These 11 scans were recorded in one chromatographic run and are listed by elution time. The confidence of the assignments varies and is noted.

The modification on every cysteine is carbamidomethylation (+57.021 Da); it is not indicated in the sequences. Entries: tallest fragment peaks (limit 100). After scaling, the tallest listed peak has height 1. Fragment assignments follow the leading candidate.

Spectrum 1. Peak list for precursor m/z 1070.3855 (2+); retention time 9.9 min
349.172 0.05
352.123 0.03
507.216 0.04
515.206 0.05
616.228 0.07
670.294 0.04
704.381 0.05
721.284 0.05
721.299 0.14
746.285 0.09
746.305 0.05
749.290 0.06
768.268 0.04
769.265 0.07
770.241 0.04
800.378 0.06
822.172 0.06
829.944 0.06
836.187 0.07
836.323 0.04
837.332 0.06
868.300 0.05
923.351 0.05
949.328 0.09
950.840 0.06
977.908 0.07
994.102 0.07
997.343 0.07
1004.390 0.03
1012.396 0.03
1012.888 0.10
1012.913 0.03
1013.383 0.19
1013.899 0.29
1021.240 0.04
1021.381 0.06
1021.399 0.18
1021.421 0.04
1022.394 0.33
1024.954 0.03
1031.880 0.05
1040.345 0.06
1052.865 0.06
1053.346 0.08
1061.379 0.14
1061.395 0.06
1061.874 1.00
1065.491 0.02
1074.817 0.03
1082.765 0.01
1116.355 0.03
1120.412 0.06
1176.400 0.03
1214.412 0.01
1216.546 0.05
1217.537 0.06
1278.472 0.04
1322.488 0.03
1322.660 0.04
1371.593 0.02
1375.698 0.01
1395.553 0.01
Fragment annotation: y3 = 349.172, b6 = 616.228, y6 = 721.299, y7 = 836.323, y14-H2O²⁺ = 868.300, y16²⁺ = 949.328, b17²⁺ = 997.343, precursor-H3PO4²⁺ = 1021.399, precursor-H2O²⁺ = 1061.379, precursor-NH3²⁺ = 1061.874, b10-NH3 = 1120.412, y10 = 1322.488
Sequences that fit:
1) QNGSNDSDRYS(ph)DNEEDSK - 60%
2) QNGSNDS(ph)DRYSDNEEDSK - 15%
3) QNGSNDSDRY(ph)SDNEEDSK - 10%
4) QNGS(ph)NDSDRYSDNEEDSK - 5%
Protein match: Lamina-associated polypeptide 2, isoforms beta/gamma (TMPO, P42167)
Species: Homo sapiens

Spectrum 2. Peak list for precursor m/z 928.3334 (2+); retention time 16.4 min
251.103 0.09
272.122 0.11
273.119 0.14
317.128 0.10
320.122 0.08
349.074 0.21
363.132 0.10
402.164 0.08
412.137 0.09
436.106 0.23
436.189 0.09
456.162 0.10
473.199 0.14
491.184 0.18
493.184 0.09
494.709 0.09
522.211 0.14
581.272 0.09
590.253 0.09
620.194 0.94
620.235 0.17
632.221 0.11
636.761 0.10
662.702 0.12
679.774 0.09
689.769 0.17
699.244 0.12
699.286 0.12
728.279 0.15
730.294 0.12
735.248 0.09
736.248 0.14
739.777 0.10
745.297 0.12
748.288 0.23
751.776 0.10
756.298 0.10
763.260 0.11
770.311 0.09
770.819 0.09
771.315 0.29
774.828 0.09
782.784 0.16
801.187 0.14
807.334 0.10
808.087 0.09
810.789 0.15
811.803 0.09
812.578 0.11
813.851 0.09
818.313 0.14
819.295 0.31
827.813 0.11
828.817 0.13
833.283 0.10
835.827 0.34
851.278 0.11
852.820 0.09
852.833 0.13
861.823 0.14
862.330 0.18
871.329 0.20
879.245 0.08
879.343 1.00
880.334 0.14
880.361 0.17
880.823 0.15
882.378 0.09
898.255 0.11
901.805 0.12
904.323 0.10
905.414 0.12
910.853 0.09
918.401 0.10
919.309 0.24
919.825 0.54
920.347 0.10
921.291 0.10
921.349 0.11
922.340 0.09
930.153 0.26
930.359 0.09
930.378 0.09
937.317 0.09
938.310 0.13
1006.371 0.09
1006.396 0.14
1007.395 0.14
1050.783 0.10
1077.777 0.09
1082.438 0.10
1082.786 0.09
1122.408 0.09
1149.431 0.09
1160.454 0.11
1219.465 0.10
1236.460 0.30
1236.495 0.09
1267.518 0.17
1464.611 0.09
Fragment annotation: y2-H2O = 251.103, internal-GSQ = 273.119, b4 = 363.132, y3 = 436.106, b5 = 491.184, y5-H3PO4 = 522.211, y5 = 620.194, b6 = 620.235, y6-H2O = 730.294, b7 = 735.248, b15-H3PO4²⁺ = 745.297, y6 = 748.288, y15-H3PO4²⁺ = 770.311, y15-H3PO4²⁺ iso1 = 770.819, y15-NH3²⁺ = 810.789, y15²⁺ = 819.295, y16-H3PO4²⁺ = 835.827, y7 = 862.330, precursor-H3PO4²⁺ = 879.343, b9-H2O = 919.309, precursor-NH3²⁺ = 919.825, b9 = 937.317, y9 = 1006.396, y9 iso1 = 1007.395, b12-NH3 = 1219.465, y11 = 1236.460, b12 = 1236.495, y12-H3PO4 = 1267.518
Sequences that fit:
1) SMGSQEDDSGNKPSS(ph)YS - 60%
2) SMGSQEDDSGNKPS(ph)SYS - 20%
3) SMGSQEDDSGNKPSSYS(ph) - 15%
Protein match: COP9 signalosome complex subunit 3 (COPS3, Q9UNS2)
Species: Homo sapiens

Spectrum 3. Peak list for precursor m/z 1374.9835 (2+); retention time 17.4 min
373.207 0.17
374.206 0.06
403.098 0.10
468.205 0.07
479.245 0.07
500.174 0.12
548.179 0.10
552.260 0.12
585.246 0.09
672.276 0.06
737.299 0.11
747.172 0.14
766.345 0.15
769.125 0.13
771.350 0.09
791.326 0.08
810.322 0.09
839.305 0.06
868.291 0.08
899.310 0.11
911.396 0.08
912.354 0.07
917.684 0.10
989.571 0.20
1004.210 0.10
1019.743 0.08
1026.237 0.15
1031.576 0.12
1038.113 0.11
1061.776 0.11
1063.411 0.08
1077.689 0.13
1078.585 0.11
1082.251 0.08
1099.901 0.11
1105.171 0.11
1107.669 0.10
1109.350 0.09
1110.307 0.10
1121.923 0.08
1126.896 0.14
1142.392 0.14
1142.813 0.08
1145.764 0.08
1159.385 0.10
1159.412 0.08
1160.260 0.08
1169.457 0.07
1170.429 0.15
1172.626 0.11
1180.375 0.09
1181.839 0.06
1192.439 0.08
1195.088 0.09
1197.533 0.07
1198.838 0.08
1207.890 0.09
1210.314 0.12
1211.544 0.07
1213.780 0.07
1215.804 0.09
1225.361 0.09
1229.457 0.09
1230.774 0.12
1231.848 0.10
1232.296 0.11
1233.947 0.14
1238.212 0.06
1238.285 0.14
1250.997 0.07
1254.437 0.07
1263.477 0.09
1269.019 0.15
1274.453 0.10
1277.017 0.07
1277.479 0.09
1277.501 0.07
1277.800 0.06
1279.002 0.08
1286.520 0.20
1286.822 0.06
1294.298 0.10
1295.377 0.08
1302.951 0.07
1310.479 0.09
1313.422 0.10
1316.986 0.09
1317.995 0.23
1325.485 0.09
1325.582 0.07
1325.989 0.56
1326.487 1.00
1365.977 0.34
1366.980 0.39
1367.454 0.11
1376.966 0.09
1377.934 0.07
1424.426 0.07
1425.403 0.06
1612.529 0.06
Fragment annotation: y3 = 373.207, y5-H2O = 585.246, y6-H3PO4 = 672.276, y7 = 899.310, b9 = 911.396, y10 = 1142.392, b22-NH3²⁺ = 1180.375, y24²⁺ = 1310.479, b13 = 1325.582, precursor-H3PO4²⁺ = 1325.989, precursor-H3PO4²⁺ iso1 = 1326.487, precursor-H2O²⁺ = 1365.977, y12 = 1424.426, y15-H3PO4 = 1612.529
Sequences that fit:
1) EGQPSPADEKGNDS(ph)DGEGES(ph)DDPEK - 90%
Share of listed intensity explained: 25%
Protein match: Vacuolar protein sorting-associated protein 4B (VPS4B, O75351)
Species: Homo sapiens

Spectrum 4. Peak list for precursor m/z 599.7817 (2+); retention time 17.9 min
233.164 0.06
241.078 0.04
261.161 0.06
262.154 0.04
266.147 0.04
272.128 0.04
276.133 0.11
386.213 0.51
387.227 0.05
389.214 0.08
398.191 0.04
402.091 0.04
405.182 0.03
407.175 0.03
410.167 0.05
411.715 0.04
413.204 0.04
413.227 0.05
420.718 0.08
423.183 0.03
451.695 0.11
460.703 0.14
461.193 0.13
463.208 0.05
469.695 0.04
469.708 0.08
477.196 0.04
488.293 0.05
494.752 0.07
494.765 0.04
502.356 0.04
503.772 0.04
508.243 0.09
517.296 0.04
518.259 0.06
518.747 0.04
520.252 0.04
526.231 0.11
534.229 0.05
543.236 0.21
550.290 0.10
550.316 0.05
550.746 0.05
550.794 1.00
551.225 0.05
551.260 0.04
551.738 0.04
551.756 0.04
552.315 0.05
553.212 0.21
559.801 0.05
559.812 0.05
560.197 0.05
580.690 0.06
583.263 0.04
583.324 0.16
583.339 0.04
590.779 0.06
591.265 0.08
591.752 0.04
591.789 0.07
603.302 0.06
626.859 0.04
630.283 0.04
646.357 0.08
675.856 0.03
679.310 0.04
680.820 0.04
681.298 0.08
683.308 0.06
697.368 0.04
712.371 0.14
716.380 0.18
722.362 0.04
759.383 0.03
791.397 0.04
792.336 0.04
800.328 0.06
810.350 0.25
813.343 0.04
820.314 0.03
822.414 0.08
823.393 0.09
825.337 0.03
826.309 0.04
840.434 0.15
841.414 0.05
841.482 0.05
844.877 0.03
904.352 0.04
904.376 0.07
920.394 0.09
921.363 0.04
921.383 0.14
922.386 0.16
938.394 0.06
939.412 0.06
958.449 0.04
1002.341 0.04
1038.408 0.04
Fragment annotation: a2 = 233.164, b2 = 261.161, internal-FQ = 276.133, y3 = 386.213, b3 = 389.214, b6²⁺ = 407.175, y7-H3PO4²⁺ = 420.718, y7-H2O²⁺ = 460.703, y7-NH3²⁺ = 461.193, y7²⁺ = 469.708, b4 = 518.259, y8-H2O²⁺ = 534.229, y8²⁺ = 543.236, precursor-H3PO4²⁺ = 550.794, y4 = 553.212, y5-H3PO4 = 583.324, precursor-H2O²⁺ = 590.779, precursor-NH3²⁺ = 591.265, b5 = 646.357, y5 = 681.298, y6-H3PO4 = 712.371, y6-H2O = 792.336, y6 = 810.350, b6 = 813.343, y7-H3PO4 = 840.434, y7-H2O = 920.394, y7-NH3 = 921.383, y7-NH3 iso1 = 922.386, y7 = 938.394
Sequences that fit:
1) LFQEKS(ph)PNR - 99%
Share of listed intensity explained: 55%
Protein match: Probable ATP-dependent RNA helicase DHX40 (DHX40, Q8IX18)
Species: Homo sapiens

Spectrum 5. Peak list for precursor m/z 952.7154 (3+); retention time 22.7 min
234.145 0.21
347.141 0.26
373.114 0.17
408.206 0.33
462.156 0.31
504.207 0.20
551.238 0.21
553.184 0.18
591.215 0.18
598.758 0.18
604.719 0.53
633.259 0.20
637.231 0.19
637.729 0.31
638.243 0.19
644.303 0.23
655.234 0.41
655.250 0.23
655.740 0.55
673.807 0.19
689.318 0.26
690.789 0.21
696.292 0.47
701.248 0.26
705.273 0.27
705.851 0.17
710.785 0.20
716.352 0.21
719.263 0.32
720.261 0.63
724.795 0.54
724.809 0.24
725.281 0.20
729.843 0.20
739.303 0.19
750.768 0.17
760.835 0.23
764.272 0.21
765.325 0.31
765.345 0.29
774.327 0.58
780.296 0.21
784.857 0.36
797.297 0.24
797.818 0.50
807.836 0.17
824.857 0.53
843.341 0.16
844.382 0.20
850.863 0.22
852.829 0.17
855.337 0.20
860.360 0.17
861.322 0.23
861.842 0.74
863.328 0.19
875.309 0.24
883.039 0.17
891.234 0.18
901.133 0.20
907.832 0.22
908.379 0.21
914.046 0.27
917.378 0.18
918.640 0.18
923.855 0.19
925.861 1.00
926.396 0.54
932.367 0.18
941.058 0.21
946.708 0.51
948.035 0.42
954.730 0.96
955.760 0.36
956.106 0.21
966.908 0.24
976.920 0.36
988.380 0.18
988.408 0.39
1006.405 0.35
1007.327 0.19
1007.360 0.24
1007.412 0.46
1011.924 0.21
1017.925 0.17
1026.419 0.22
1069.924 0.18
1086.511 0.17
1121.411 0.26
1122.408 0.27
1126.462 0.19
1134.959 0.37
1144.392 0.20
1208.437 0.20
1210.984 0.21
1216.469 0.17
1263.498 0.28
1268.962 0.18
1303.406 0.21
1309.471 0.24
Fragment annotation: y2 = 234.145, b3-H2O = 373.114, y4 = 408.206, y11²⁺ = 604.719, y12²⁺ = 655.250, b6-H2O = 701.248, b6 = 719.263, y7 = 739.303, y16-H2O²⁺ = 852.829, y16²⁺ = 861.842, b8-H2O = 875.309, y17²⁺ = 925.861, precursor-H2O³⁺ = 946.708, y19-H3PO4²⁺ = 976.920, b9-H2O = 988.408, b9 = 1006.405, y9 = 1007.360, y10 = 1121.411, y10 iso1 = 1122.408, y11 = 1208.437, b11 = 1263.498, y12 = 1309.471
Sequences that fit:
1) ENM(ox)AQESSIQEQGVTSNTS(ph)DSESSSK - 50%
2) ENM(ox)AQESSIQEQGVTSNT(ph)SDSESSSK - 20%
3) ENM(ox)AQESSIQEQGVTSNTSDS(ph)ESSSK - 10%
4) something unlisted - 20%

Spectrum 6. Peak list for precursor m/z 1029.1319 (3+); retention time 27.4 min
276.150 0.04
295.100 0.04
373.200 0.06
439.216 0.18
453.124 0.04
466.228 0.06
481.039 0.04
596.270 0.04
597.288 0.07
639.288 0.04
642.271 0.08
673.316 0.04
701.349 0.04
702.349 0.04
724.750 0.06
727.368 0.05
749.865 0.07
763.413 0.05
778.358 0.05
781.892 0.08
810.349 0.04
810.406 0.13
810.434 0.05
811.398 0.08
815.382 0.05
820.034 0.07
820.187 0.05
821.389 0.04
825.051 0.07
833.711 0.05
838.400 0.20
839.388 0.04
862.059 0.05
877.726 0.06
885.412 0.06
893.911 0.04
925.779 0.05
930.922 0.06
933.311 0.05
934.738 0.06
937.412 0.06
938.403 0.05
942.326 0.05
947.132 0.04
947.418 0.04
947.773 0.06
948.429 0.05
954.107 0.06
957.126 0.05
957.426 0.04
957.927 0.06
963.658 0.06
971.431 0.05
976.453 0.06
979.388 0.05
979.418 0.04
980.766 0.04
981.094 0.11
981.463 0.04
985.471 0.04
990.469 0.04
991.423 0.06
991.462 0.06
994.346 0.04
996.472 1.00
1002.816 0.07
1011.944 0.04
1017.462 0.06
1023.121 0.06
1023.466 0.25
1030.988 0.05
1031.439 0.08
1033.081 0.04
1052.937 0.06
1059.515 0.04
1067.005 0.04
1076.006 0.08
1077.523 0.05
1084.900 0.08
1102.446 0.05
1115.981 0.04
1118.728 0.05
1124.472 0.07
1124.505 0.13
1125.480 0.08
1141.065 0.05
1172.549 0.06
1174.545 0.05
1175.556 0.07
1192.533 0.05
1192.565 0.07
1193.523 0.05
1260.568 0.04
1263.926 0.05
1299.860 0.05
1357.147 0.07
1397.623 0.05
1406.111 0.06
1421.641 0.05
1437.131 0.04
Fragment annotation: y2 = 276.150, y3 = 439.216, y5 = 639.288, b7 = 701.349, y13-H3PO4²⁺ = 749.865, a8 = 810.406, b16-H2O²⁺ = 815.382, b8-NH3 = 821.389, b8 = 838.400, y16-H2O²⁺ = 938.403, y16²⁺ = 947.418, b18-H2O²⁺ = 948.429, b18²⁺ = 957.426, b18²⁺ iso1 = 957.927, precursor-H3PO4³⁺ = 996.472, y17²⁺ = 1011.944, precursor-H2O³⁺ = 1023.121, precursor-NH3³⁺ = 1023.466, y19-NH3²⁺ = 1115.981, y19²⁺ = 1124.505, y9 = 1172.549, b11-H2O = 1174.545, b11-H2O iso1 = 1175.556, b11 = 1192.565
Sequences that fit:
1) LTASEQAHPQEPAESAHEPRLS(ph)AEYEK - 50%
2) LTASEQAHPQEPAES(ph)AHEPRLSAEYEK - 40%
Protein match: A-kinase anchor protein 12 (AKAP12, Q02952)
Species: Homo sapiens

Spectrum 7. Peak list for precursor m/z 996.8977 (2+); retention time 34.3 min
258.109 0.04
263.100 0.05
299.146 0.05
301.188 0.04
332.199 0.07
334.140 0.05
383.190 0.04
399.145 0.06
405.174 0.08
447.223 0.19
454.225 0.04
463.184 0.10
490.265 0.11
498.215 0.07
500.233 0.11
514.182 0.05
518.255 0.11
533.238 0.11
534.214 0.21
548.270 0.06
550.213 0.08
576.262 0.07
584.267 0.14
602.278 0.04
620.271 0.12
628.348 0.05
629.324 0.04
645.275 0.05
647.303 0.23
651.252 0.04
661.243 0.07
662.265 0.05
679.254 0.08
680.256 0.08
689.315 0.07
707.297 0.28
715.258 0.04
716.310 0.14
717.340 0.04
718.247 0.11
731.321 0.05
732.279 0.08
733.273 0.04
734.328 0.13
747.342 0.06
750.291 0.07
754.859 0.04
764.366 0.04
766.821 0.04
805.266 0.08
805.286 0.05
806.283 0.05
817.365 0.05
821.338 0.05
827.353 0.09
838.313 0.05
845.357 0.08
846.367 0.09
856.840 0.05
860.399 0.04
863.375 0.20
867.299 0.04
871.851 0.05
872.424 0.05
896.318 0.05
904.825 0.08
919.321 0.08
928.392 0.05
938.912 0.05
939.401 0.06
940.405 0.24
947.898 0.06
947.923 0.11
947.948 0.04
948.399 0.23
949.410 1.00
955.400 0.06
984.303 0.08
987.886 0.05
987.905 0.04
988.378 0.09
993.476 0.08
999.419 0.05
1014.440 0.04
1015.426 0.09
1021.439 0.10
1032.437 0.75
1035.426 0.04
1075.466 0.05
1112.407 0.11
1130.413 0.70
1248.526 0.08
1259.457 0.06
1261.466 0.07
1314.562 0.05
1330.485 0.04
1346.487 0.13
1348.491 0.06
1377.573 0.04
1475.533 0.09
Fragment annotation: internal-FD = 263.100, b3 = 332.199, internal-AFD = 334.140, internal-AFDA = 405.174, b4 = 447.223, internal-FDAE = 463.184, a5 = 490.265, b5 = 518.255, y5-H3PO4 = 533.238, y6-H3PO4 = 620.271, b6 = 647.303, y7-H3PO4 = 707.297, y6 = 718.247, b7 = 734.328, y7 = 805.286, y8-H3PO4 = 821.338, b8-H2O = 845.357, b8 = 863.375, y16-NH3²⁺ = 896.318, y16²⁺ = 904.825, y8 = 919.321, precursor-H3PO4²⁺ = 947.898, precursor-H2O²⁺ = 987.886, precursor-NH3²⁺ = 988.378, y10-H3PO4 = 1032.437, y10-H2O = 1112.407, y10 = 1130.413, y12-H3PO4 = 1248.526, y11 = 1259.457, y12 = 1346.487, y13 = 1475.533
Sequences that fit:
1) IAFDAESEPNNSSGS(ph)MEK - 90%
2) IAFDAESEPNNSS(ph)GSMEK - 10%
Share of listed intensity explained: 44%
Protein match: Engulfment and cell motility protein 1 (ELMO1, Q92556)
Species: Homo sapiens

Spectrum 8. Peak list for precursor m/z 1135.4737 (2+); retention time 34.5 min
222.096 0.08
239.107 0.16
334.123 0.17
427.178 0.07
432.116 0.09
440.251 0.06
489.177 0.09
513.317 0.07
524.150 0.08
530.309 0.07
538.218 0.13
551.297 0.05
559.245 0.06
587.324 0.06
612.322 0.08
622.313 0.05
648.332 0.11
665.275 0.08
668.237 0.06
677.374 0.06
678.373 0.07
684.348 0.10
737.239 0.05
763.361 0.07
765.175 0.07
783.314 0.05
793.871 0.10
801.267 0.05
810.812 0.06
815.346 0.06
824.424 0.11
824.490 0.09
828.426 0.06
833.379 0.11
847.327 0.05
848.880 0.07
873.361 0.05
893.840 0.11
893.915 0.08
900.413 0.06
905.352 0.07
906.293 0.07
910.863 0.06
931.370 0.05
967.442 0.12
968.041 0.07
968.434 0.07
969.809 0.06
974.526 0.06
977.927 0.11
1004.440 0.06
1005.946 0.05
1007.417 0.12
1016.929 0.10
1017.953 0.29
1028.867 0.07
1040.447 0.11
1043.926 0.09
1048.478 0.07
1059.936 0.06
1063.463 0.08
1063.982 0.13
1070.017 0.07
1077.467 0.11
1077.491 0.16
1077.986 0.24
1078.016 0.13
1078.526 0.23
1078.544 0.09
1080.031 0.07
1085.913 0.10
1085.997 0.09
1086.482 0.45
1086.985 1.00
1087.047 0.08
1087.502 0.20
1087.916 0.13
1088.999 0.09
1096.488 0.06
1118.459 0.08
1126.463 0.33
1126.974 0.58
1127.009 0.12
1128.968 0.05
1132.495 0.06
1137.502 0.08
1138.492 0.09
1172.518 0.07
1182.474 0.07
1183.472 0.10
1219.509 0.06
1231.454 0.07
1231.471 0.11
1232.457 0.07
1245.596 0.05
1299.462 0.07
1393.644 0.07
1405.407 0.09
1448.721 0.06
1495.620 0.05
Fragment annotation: b5-H2O = 530.309, y5 = 648.332, b6 = 677.374, y6 = 763.361, b7 = 824.424, y16-H3PO4²⁺ = 967.442, y16-H2O²⁺ = 1007.417, y17-H3PO4²⁺ = 1017.953, precursor-H3PO4²⁺ = 1086.482, precursor-H3PO4²⁺ iso1 = 1086.985, precursor-H2O²⁺ = 1126.463, precursor-NH3²⁺ = 1126.974, y10-H3PO4 = 1219.509, y10-H2O = 1299.462, y12-H3PO4 = 1495.620
Sequences that fit:
1) HTPLVEFEEEES(ph)DKRESE - 85%
2) something unlisted - 15%
Share of listed intensity explained: 33%
Protein match: Methylcrotonoyl-CoA carboxylase subunit alpha, mitochondrial (MCCC1, Q96RQ3)
Species: Homo sapiens

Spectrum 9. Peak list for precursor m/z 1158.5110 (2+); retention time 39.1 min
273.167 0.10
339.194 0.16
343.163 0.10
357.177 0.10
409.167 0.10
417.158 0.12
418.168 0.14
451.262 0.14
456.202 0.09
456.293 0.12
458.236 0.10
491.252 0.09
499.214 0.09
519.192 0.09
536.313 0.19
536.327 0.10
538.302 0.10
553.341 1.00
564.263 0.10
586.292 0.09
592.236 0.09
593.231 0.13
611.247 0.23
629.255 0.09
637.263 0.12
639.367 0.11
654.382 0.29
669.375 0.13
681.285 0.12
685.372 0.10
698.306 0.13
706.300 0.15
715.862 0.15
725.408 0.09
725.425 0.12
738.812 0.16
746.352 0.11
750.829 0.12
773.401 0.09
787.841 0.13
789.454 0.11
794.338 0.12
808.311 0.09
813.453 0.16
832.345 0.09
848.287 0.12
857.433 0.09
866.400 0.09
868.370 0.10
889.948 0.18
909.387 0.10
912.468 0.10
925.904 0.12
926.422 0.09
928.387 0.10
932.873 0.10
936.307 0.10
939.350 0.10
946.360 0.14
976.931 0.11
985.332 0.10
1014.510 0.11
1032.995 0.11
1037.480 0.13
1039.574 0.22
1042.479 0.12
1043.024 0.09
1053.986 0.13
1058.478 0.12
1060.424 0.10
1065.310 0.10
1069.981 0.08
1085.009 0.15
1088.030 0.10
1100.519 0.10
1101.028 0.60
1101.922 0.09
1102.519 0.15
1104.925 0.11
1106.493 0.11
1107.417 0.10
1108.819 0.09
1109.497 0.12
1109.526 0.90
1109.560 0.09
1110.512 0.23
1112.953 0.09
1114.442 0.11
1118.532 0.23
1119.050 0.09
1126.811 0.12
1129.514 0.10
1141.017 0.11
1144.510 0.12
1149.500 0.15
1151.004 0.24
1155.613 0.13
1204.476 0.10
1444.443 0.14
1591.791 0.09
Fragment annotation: internal-SATP = 357.177, y4 = 456.293, y5-NH3 = 536.313, y5 = 553.341, y6 = 654.382, y7 = 725.425, b8 = 866.400, y10 = 1039.574, precursor-H3PO4²⁺ = 1109.526, precursor-H2O²⁺ = 1149.500
Sequences that fit:
1) YGTMAEGRS(ph)EDNLSATPPALR - 65%
2) YGT(ph)MAEGRSEDNLSATPPALR - 25%
Protein match: GTPase IMAP family member 5 (GIMAP5, Q96F15)
Species: Homo sapiens

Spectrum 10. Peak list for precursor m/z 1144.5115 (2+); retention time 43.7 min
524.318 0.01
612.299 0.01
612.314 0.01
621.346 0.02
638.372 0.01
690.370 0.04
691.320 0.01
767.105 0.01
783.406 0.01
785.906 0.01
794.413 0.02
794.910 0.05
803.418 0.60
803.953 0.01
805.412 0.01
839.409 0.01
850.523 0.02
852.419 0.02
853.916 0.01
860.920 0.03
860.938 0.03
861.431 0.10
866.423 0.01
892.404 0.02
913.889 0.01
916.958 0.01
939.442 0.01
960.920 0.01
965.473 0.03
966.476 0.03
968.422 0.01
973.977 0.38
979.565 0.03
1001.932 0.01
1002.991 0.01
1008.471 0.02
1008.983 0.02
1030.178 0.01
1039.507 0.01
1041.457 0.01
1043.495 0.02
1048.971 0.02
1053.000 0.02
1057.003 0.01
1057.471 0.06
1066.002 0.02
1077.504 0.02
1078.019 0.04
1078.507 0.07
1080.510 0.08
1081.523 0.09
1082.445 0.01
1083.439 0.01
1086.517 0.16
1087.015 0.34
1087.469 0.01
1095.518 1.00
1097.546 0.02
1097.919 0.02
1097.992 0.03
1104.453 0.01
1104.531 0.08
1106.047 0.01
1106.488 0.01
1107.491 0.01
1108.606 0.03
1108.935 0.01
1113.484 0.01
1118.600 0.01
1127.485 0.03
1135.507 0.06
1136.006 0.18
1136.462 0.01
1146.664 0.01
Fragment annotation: y5-NH3 = 621.346, y5 = 638.372, y11²⁺ = 690.370, y13-H2O²⁺ = 794.413, y13-NH3²⁺ = 794.910, y13²⁺ = 803.418, y7 = 850.523, y14-NH3²⁺ = 852.419, y14²⁺ = 860.938, y16-NH3²⁺ = 965.473, y16²⁺ = 973.977, y8 = 979.565, b18-H3PO4²⁺ = 1008.471, y17-NH3²⁺ = 1048.971, precursor-H3PO4²⁺ = 1095.518, y9 = 1108.606, precursor-H2O²⁺ = 1135.507, precursor-NH3²⁺ = 1136.006
Sequences that fit:
1) SSS(ph)PEDPERDEEVLNHVLR - 80%
2) S(ph)SSPEDPERDEEVLNHVLR - 15%
Protein match: Epidermal growth factor receptor kinase substrate 8-like protein 3 (EPS8L3, Q8TE67)
Species: Homo sapiens

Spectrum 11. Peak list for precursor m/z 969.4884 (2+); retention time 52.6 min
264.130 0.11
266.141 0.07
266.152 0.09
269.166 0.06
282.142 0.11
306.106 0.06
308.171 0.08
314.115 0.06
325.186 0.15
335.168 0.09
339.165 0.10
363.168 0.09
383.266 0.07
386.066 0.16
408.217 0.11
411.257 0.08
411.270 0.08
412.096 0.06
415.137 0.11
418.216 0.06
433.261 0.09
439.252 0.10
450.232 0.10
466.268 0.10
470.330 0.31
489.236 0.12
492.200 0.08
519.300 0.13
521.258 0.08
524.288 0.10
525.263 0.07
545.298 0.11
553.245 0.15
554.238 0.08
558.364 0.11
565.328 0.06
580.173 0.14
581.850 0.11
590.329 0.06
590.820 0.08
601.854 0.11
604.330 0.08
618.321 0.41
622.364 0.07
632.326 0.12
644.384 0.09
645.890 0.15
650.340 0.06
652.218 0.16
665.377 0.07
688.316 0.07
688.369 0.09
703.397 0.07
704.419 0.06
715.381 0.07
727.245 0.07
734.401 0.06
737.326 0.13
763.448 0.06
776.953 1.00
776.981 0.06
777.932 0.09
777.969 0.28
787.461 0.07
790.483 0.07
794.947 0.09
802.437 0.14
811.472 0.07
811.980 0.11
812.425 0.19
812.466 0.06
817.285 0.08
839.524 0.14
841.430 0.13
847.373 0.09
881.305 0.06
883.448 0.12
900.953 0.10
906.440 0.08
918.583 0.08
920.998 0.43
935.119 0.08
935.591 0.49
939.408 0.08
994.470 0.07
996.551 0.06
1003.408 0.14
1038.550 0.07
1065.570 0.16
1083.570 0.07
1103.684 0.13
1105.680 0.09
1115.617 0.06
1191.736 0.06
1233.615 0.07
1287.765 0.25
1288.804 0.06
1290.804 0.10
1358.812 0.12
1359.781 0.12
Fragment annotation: internal-PPA = 266.152, internal-PSP = 282.142, internal-ISPI = 411.257, internal-PPAPS = 450.232, internal-PPAIS = 466.268, y4 = 470.330, b6-H3PO4 = 553.245, b5 = 580.173, y13²⁺ = 644.384, b8-H3PO4 = 737.326, y16²⁺ = 776.953, y17-H3PO4²⁺ = 811.472, y17-H3PO4²⁺ iso1 = 811.980, b8-H2O = 817.285, y9-NH3 = 918.583, y9 = 935.591, b10 = 1003.408, y11 = 1103.684, y13 = 1287.765, y14 = 1358.812
Sequences that fit:
1) M(ox)AS(ph)PPAPSPAPPAISPIIK - 90%
Share of listed intensity explained: 32%
Protein match: Cdc42 effector protein 1 (CDC42EP1, Q00587)
Species: Homo sapiens

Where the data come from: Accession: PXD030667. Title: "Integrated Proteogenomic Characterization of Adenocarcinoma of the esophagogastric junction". Taxon: Homo sapiens. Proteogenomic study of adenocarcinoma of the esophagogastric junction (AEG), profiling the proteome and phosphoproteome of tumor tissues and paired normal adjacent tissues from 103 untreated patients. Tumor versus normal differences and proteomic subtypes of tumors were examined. The digestion used trypsin. Spectrometer: autoflex.